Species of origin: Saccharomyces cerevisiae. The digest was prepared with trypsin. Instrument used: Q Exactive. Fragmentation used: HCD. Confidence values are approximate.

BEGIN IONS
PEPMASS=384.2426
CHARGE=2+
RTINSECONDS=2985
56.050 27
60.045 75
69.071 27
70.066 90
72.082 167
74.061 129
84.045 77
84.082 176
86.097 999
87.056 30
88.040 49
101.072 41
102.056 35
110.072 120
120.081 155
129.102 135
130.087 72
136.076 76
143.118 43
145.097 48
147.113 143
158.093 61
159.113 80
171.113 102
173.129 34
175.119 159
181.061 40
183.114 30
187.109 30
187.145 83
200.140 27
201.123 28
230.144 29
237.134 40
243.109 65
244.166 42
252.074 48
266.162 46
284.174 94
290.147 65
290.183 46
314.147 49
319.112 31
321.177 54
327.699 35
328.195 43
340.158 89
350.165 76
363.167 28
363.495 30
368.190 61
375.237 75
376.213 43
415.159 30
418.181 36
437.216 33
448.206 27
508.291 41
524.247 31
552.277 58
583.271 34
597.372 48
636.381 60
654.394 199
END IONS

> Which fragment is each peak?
{"72.082": "Imm-V", "74.061": "Imm-T", "84.082": "Imm-K-NH3", "86.097": "Imm-L/I", "110.072": "Imm-H", "129.102": "y(1)-H2O", "130.087": "y(1)-NH3", "143.118": "a(2)", "147.113": "y(1)", "171.113": "b(2)", "237.134": "internal VH", "244.166": "a(3)", "266.162": "y(2)-H2O", "284.174": "y(2)", "290.183": "y(5)-H2O++", "327.699": "y(6)++", "375.237": "precursor-H2O++", "597.372": "y(5)", "636.381": "y(6)-H2O", "654.394": "y(6)"}

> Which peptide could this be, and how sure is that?
IGTIVHK
Est. probability: 90%

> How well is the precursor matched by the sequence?
The m/z should be 384.2423 in theory, so the error is +0.7 ppm.

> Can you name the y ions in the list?
y1, y2, y5 and y6.